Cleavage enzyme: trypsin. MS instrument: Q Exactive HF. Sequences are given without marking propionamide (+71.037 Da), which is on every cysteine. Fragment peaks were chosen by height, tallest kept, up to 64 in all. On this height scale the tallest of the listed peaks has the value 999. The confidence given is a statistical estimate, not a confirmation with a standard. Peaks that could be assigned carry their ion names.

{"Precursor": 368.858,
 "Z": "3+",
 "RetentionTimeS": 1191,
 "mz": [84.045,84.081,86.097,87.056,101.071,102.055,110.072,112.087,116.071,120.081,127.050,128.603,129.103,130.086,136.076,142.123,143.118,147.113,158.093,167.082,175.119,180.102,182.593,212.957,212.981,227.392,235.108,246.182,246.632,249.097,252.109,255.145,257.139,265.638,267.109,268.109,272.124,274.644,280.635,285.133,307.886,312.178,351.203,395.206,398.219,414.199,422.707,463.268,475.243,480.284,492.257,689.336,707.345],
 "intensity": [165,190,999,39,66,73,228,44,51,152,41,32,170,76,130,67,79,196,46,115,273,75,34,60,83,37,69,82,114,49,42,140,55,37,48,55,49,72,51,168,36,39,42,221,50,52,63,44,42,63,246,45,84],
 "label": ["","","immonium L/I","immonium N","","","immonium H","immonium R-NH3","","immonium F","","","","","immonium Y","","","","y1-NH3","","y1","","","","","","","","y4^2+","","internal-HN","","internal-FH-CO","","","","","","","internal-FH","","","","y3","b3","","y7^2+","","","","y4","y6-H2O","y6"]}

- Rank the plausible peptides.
  LFHNTPGYR
Estimated confidence: 0.98